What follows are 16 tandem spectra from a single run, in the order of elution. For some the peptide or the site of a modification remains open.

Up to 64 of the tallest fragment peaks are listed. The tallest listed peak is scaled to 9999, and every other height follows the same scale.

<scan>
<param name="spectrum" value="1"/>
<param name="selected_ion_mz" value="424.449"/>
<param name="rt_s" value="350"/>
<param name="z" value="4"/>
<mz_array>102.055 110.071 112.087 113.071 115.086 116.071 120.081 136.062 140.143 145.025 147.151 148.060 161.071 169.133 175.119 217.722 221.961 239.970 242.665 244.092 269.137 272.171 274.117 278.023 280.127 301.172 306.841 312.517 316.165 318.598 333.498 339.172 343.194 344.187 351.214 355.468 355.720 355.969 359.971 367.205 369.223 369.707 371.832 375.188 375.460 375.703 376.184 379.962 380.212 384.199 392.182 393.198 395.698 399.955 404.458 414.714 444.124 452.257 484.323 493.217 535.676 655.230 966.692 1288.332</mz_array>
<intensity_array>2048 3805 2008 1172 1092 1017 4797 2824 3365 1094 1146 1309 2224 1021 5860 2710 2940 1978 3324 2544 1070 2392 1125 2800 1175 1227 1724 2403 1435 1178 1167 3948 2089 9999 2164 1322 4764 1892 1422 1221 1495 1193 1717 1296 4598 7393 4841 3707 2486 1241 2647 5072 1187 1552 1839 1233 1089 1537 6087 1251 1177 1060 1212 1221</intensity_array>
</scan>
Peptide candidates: unassigned

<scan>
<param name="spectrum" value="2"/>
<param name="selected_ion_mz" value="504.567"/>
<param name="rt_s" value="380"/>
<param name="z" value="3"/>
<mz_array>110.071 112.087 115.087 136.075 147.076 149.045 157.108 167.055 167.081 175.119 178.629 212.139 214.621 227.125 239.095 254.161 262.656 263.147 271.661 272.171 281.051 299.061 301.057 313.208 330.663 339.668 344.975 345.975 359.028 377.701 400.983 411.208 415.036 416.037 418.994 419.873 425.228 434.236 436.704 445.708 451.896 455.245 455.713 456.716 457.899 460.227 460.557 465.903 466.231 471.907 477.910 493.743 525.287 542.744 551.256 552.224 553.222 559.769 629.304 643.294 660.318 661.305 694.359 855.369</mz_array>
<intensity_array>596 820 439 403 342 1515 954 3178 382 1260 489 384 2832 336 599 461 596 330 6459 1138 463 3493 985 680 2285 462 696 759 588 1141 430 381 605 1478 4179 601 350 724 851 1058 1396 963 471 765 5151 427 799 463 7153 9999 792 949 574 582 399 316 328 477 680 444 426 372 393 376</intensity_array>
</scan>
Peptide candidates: no reliable match

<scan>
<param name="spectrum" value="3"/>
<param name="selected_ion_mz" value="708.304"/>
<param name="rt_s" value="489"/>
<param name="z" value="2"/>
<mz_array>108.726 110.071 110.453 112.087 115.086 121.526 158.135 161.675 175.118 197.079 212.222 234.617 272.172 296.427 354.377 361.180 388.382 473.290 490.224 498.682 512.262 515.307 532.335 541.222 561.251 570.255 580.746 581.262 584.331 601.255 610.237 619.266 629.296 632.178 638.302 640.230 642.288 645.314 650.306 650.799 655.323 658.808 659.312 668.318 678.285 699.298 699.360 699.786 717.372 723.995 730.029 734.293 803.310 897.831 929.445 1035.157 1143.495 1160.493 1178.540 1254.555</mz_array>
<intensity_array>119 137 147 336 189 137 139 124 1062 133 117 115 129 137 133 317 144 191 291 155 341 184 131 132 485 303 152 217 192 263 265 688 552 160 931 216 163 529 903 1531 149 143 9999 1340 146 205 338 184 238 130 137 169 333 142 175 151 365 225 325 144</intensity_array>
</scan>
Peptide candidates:
#1 (+229.16)-ERS(+79.97)DEEGER: very likely
Monoisotopic mass: 1414.5929 Da
Taxon: Danio rerio
Marked peaks: {"112.087": "R-NH3 immonium", "175.118": "y1", "361.180": "y3", "490.224": "y4", "515.307": "b2", "584.331": "b3-H3PO4", "601.255": "y5-H2O", "619.266": "y5", "659.312": "precursor-H3PO4^2", "699.298": "precursor-H2O^2", "699.360": "b4-H3PO4", "699.786": "precursor-NH3^2", "734.293": "y6", "803.310": "y7-H3PO4"}

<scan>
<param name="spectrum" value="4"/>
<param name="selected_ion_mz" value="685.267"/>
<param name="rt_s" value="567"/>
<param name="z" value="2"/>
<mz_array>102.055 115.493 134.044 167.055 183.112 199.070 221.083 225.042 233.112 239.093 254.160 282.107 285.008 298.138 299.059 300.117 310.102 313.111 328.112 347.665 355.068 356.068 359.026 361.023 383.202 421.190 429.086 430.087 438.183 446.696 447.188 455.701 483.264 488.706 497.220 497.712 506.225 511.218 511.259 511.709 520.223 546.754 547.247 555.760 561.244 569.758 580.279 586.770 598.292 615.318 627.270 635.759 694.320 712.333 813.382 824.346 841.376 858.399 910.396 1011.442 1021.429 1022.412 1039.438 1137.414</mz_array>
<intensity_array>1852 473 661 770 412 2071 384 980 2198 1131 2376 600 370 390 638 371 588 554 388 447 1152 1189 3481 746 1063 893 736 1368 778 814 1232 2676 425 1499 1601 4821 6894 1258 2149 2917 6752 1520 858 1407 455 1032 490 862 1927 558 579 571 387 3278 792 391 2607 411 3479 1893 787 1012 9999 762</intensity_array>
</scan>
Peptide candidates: no confident match

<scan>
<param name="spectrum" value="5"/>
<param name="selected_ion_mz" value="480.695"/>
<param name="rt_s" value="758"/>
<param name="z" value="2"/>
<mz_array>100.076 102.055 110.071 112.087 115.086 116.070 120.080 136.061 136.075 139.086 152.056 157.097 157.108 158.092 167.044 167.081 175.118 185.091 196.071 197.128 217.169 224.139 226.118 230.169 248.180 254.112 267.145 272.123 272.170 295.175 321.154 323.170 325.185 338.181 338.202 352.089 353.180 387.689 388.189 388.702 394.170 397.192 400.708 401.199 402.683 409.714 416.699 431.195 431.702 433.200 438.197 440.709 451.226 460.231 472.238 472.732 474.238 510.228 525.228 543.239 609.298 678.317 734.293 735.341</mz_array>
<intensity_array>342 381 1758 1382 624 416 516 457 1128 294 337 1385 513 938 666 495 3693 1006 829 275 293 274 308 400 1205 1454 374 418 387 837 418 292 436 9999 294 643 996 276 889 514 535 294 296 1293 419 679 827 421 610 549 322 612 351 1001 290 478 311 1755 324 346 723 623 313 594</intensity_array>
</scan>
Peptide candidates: no reliable match

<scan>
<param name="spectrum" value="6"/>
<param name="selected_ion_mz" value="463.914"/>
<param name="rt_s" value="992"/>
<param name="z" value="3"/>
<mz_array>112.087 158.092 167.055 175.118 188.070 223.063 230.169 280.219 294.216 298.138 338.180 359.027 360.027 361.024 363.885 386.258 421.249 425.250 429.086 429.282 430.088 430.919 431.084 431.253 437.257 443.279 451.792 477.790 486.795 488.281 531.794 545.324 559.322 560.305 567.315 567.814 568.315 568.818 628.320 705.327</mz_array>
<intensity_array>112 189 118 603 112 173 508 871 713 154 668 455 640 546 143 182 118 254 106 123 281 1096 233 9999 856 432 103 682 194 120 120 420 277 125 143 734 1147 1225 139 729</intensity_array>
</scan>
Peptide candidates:
#1 (+229.16)-K(+229.16)PSNS(+79.97)YR: likely
Marked peaks: {"112.087": "R-NH3 immonium", "158.092": "y1-NH3", "175.118": "y1", "230.169": "cleaved tag", "294.216": "b1^2", "338.180": "y2", "386.258": "b3^2", "431.253": "precursor-H3PO4^3", "443.279": "b4^2", "477.790": "b5-H3PO4^2", "559.322": "b6-H3PO4^2", "705.327": "y6-H3PO4"}

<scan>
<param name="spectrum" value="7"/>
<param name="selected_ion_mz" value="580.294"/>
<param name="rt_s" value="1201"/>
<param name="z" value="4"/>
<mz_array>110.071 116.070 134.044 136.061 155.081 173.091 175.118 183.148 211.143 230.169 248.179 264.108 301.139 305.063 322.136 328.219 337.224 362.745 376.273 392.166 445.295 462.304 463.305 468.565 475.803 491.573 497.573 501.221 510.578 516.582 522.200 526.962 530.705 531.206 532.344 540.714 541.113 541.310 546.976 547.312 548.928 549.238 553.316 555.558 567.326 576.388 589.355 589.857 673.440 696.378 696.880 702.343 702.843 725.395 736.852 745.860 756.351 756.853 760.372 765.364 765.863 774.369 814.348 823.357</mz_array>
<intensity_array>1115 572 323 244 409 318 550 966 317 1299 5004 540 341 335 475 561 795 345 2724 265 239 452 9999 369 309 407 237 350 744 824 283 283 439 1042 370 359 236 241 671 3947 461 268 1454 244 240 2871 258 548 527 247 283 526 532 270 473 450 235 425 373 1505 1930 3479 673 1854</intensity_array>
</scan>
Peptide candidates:
#1 (+229.16)-SHGQHNIS(+79.97)TTESGPLSK(+229.16): long shot
#2 (+229.16)-SHGQHNISTT(+79.97)ESGPLSK(+229.16): long shot
#3 (+229.16)-SHGQHNIST(+79.97)TESGPLSK(+229.16): long shot
#4 (+229.16)-S(+79.97)HGQHNISTTESGPLSK(+229.16): long shot
The peaks do not settle the modification site.
Marked peaks, assuming the first: {"110.071": "H immonium", "155.081": "int GP", "183.148": "int PL-CO", "211.143": "int PL", "230.169": "cleaved tag", "328.219": "y4-H2O^2", "337.224": "y4^2", "376.273": "y1", "445.295": "y2-H2O", "463.305": "y2", "501.221": "b11^3", "549.238": "b13^3", "576.388": "y3", "673.440": "y4", "702.343": "b11-H3PO4^2", "702.843": "b11-H3PO4^2 13C", "745.860": "b12-H3PO4^2", "774.369": "b13-H3PO4^2", "814.348": "b13-H2O^2", "823.357": "b13^2"}

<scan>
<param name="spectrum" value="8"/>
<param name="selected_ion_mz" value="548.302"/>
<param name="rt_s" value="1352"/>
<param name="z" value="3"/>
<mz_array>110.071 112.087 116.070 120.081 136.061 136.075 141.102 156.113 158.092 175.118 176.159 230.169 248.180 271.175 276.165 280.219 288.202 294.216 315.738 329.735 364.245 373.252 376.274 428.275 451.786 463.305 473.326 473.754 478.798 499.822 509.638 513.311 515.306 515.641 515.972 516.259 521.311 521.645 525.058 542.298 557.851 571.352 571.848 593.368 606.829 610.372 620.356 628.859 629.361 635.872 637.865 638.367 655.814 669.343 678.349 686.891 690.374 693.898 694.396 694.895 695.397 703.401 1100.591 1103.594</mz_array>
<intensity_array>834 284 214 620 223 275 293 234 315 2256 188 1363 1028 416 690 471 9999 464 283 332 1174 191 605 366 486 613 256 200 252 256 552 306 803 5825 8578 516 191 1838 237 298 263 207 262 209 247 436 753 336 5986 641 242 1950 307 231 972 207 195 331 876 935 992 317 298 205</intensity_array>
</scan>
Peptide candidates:
#1 (+229.16)-K(+229.16)AS(+79.97)QTSVDLR: very likely
Monoisotopic mass: 1641.8857 Da
Taxon: Danio rerio
Marked peaks: {"112.087": "R-NH3 immonium", "158.092": "y1-NH3", "175.118": "y1", "230.169": "cleaved tag", "271.175": "y2-NH3", "288.202": "y2", "294.216": "b1^2", "329.735": "b2^2", "364.245": "b3-H3PO4^2", "428.275": "b4-H3PO4^2", "478.798": "b5-H3PO4^2", "515.641": "precursor-H3PO4^3", "515.972": "precursor-H3PO4^3 13C", "542.298": "precursor-H2O^3", "571.848": "b7-H3PO4^2", "629.361": "b8-H3PO4^2", "669.343": "b8-H2O^2", "678.349": "b8^2", "690.374": "y6"}

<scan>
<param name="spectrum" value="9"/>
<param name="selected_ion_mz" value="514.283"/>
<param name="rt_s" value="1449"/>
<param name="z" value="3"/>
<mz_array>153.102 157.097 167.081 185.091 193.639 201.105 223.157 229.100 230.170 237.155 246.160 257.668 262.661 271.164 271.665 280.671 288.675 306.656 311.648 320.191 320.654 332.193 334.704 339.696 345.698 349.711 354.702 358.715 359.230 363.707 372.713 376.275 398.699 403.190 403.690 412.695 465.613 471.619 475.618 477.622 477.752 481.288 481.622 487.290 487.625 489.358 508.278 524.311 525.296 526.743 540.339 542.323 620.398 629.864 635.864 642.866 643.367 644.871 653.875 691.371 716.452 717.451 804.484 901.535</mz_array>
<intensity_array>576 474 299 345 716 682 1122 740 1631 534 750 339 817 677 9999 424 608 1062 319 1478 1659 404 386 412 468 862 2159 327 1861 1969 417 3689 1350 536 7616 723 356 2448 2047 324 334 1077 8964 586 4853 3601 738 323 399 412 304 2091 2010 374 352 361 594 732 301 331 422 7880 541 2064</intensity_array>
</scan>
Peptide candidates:
#1 (+229.16)-RSS(+79.97)PSANRK(+229.16): long shot
#2 (+229.16)-RSS(+79.97)PASNRK(+229.16): long shot
The peaks leave doubt about the order of one residue pair.
Marked peaks, assuming the first: {"157.097": "int PS-CO", "167.081": "int PS-H2O", "185.091": "int PS", "193.639": "b1^2", "230.170": "cleaved tag", "237.155": "b2^2", "271.665": "b3-H3PO4^2", "311.648": "b3-H2O^2", "320.191": "b4-H3PO4^2", "320.654": "b3^2", "359.230": "y4^2", "363.707": "b5-H3PO4^2", "376.275": "y1", "403.690": "b5-H2O^2", "412.695": "b5^2", "481.622": "precursor-H3PO4^3", "508.278": "precursor-H2O^3", "542.323": "b3-H3PO4", "717.451": "y4", "804.484": "y5", "901.535": "y6"}

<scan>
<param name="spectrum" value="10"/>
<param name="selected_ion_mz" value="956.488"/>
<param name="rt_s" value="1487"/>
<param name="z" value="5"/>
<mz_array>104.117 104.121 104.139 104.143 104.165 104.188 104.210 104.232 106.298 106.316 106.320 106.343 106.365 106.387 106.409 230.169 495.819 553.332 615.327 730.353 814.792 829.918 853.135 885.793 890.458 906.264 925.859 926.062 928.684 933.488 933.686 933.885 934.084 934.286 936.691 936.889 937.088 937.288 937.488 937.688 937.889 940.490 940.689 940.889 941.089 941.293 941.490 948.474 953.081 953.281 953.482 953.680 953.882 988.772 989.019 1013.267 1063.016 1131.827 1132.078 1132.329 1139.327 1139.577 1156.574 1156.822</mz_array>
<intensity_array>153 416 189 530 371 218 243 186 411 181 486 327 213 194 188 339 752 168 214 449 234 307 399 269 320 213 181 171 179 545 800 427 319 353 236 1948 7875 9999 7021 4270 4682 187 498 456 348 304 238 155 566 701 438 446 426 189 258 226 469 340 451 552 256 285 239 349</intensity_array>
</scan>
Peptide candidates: not identified

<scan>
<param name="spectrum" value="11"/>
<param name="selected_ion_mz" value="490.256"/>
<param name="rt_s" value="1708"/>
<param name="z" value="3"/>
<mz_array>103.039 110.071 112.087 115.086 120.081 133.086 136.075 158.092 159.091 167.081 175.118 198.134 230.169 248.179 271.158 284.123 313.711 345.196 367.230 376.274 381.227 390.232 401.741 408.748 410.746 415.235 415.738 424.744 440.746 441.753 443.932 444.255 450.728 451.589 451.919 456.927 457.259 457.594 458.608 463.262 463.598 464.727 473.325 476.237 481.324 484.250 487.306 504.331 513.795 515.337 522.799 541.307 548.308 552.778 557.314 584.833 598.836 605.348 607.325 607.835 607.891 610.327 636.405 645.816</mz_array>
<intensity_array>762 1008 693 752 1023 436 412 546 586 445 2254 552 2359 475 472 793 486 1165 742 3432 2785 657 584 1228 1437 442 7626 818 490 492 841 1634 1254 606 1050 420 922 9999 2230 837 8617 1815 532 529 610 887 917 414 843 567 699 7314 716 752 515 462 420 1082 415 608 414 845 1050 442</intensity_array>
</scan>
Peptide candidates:
#1 (+229.16)-DLFRS(+79.97)PPATR: near certain
Monoisotopic mass: 1467.7438 Da
Taxon: Danio rerio
Marked peaks: {"112.087": "R-NH3 immonium", "120.081": "F immonium", "158.092": "y1-NH3", "175.118": "y1", "230.169": "cleaved tag", "271.158": "y5^2", "345.196": "b1", "381.227": "b4^2", "415.738": "b5-H3PO4^2", "444.255": "y4", "457.594": "precursor-H3PO4^3", "464.727": "b5^2", "484.250": "precursor-H2O^3", "513.795": "y9-H3PO4^2", "541.307": "y5", "548.308": "b8-H3PO4^2", "552.778": "b7-H2O^2", "598.836": "b9-H3PO4^2", "605.348": "b3", "610.327": "y6-H3PO4"}

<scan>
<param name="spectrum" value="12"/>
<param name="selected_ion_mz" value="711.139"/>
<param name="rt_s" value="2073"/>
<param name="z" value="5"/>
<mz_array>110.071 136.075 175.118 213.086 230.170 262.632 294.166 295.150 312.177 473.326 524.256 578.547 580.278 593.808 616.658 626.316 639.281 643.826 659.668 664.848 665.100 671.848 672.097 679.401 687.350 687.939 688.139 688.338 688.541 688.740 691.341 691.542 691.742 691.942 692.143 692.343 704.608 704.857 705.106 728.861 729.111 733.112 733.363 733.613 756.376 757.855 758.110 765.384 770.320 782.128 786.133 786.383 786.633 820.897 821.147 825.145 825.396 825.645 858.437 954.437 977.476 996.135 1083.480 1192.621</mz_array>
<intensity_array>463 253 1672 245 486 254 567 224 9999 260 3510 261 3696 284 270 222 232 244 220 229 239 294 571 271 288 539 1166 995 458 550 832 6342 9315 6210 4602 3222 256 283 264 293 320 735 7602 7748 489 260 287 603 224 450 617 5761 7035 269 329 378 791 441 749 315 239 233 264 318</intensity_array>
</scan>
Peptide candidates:
#1 (+229.16)-TFYDS(+79.97)EEERRVDQSK(+229.16)PYIMDPDHR: very likely
Monoisotopic mass: 3550.6594 Da
Taxon: Danio rerio
Marked peaks: {"110.071": "H immonium", "136.075": "Y immonium", "175.118": "y1", "230.170": "cleaved tag", "262.632": "y4^2", "294.166": "y2-H2O", "295.150": "y2-NH3", "312.177": "y2", "524.256": "y4", "639.281": "y5", "691.542": "precursor-H3PO4^5", "691.742": "precursor-H3PO4^5 13C", "691.942": "precursor-H3PO4^5 13C2", "692.143": "precursor-H3PO4^5 13C3", "756.376": "b4", "770.320": "y6", "825.396": "b5-H3PO4", "858.437": "y12^2", "954.437": "b6-H3PO4", "1083.480": "b7-H3PO4"}

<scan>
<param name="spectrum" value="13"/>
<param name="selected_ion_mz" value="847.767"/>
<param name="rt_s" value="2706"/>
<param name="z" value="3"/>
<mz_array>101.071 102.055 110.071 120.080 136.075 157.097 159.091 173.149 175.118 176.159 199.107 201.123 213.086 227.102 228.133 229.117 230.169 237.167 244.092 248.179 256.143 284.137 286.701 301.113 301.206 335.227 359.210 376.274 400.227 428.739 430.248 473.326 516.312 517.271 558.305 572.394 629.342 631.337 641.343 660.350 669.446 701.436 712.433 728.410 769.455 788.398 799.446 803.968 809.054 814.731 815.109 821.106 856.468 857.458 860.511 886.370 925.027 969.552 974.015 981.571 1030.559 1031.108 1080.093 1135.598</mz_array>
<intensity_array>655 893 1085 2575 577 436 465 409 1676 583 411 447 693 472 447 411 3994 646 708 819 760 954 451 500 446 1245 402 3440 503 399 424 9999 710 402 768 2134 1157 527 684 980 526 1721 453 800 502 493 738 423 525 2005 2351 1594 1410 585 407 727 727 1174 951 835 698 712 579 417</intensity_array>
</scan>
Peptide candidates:
#1 (+229.16)-S(+79.97)AADLNLIDK(+229.16)ESDDVLER: toss-up
Marked peaks: {"102.055": "E immonium", "175.118": "y1", "230.169": "cleaved tag", "400.227": "y3-NH3", "516.312": "y4", "631.337": "y5", "660.350": "y9^2", "815.109": "precursor-H3PO4^3"}

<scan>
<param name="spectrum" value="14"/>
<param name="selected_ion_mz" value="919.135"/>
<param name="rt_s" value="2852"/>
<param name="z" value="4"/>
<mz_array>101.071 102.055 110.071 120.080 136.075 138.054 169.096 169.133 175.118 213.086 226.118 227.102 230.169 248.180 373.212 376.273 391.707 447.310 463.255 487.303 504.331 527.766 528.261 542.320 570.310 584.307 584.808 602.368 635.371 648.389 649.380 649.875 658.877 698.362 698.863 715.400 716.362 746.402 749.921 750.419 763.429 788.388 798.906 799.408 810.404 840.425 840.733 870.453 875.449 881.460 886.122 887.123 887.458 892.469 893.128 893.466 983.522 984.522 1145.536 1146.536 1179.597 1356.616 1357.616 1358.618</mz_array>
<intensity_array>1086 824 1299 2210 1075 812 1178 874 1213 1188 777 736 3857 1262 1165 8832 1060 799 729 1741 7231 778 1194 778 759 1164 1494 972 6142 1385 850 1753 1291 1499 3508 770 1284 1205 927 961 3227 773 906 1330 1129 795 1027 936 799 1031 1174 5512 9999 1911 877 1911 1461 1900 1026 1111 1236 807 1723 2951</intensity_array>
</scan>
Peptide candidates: not identified

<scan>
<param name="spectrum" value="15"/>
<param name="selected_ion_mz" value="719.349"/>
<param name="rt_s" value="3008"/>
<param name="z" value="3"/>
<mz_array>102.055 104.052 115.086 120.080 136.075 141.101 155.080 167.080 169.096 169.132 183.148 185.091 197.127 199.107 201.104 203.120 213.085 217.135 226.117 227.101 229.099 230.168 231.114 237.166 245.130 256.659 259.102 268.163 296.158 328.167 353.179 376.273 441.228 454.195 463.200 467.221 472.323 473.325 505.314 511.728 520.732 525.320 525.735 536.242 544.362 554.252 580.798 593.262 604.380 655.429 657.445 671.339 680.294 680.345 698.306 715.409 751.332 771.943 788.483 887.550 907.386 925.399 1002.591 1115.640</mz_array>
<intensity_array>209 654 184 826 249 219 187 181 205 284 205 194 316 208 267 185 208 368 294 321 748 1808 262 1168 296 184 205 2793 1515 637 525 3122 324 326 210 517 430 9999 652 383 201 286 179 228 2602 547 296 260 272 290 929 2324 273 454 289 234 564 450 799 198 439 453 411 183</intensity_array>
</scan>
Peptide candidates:
#1 (+42.01)-AS(+79.97)LGNSGSASSPMVMLAPK(+229.16): very likely
Monoisotopic mass: 2155.0257 Da
Taxon: Danio rerio
Marked peaks: {"104.052": "M immonium", "141.101": "int AP-CO", "167.080": "int SP-H2O", "169.096": "int AP", "185.091": "int SP", "201.104": "int PM-CO", "203.120": "int MV-CO", "217.135": "int ML-CO", "229.099": "int PM", "230.168": "cleaved tag", "231.114": "int MV", "237.166": "y2^2", "245.130": "int ML", "259.102": "int GNS", "296.158": "b3-H3PO4", "328.167": "int PMV", "353.179": "b4-H3PO4", "376.273": "y1", "467.221": "b5-H3PO4", "473.325": "y2", "544.362": "y3", "554.252": "b6-H3PO4", "657.445": "y4", "698.306": "b8-H3PO4", "788.483": "y5", "887.550": "y6", "1115.640": "y8"}

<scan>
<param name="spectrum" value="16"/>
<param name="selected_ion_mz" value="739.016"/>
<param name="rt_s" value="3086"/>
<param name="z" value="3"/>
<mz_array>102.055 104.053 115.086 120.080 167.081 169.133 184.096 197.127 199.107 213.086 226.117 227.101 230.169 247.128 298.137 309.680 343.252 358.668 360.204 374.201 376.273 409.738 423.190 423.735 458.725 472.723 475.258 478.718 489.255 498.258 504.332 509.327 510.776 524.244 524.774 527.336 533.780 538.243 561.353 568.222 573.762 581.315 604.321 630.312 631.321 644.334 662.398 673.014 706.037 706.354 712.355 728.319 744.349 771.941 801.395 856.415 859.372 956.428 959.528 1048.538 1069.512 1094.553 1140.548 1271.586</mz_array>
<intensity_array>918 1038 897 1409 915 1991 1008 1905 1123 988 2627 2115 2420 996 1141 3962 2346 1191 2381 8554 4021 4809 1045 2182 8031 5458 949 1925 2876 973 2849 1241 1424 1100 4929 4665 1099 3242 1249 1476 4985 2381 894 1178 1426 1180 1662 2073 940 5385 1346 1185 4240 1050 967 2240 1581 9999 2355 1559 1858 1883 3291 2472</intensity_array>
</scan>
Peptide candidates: no peptide assigned

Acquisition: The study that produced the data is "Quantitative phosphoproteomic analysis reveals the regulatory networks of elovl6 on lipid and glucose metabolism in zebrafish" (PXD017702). Sample species: Danio rerio. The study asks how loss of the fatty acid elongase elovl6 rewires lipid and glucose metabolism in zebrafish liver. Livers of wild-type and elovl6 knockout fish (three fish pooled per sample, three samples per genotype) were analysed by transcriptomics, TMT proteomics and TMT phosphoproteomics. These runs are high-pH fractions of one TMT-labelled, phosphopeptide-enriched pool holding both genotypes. Sample conditions: material: liver; extract: IMAC phosphopeptide enrichment; tmt mix: wild type and elovl6 knockout livers. The enzyme used for digestion was trypsin. Precursors were fragmented using HCD; instrument: Q Exactive Plus.